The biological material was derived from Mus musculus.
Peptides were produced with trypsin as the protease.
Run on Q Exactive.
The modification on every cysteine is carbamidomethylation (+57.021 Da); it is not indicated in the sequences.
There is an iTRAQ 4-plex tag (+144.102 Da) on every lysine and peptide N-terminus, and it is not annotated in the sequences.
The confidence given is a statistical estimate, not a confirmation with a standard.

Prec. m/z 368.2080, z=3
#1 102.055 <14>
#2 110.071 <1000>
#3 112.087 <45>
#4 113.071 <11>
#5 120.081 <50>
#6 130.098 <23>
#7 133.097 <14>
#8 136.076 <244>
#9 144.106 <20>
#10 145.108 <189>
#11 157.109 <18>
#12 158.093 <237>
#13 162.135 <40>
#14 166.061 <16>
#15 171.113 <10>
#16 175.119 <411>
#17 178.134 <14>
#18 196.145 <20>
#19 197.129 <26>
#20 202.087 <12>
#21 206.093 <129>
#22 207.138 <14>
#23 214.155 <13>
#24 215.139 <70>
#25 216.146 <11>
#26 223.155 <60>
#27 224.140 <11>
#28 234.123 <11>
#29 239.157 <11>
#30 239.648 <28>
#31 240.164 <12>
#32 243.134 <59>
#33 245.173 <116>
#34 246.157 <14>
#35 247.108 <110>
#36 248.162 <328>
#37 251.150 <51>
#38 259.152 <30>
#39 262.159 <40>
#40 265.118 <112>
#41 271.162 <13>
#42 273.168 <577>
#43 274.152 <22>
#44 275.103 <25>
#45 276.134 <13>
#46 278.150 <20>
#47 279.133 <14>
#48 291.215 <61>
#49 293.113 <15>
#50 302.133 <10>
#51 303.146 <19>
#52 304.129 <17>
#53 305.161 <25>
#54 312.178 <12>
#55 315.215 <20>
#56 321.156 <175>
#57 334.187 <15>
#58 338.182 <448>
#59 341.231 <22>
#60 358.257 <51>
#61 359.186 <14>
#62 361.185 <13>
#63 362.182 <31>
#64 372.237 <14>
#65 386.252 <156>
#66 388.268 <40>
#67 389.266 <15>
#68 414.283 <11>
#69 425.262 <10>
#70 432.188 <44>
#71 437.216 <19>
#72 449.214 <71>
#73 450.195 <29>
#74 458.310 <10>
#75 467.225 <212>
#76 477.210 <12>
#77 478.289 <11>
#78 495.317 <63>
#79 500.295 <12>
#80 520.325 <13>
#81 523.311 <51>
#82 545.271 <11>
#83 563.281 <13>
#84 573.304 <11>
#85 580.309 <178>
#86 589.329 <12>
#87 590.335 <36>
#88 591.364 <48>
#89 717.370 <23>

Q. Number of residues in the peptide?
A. The peptide has 7 residues.

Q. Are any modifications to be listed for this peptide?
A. Nope.

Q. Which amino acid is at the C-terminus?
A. Arginine [R].

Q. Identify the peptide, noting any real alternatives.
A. QLHLEYR
Certainty: 0.99

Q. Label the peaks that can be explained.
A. E immonium (102.055) | H immonium (110.071) | R-17 immonium (112.087) | Y immonium (136.076) | whole tag (145.108) | y1-18 (157.109) | y1-17 (158.093) | y1 (175.119) | LE-28 internal (215.139) | LH-28 internal (223.155) | LE internal (243.134) | a1 (245.173) | LH internal (251.150) | b3^2 (262.159) | EY-28 internal (265.118) | b1 (273.168) | EY-18 internal (275.103) | EY internal (293.113) | y2-17 (321.156) | y2 (338.182) | a2 (358.257) | y5^2 (359.186) | b2 (386.252) | y3-18 (449.214) | y3-17 (450.195) | y3 (467.225) | a3 (495.317) | b3 (523.311) | y4-17 (563.281) | y4 (580.309) | y5 (717.370)

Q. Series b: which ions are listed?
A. b1, b2 and b3.

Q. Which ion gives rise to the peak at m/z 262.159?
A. At m/z 262.159 the ion is b3^2, which denotes the first 3 residues (QLH), charge 2+.

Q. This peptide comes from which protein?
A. Casein kinase I isoform gamma-1 (Csnk1g1, Q8BTH8), residues 83 to 89; it is shared, with other genes numbering 2.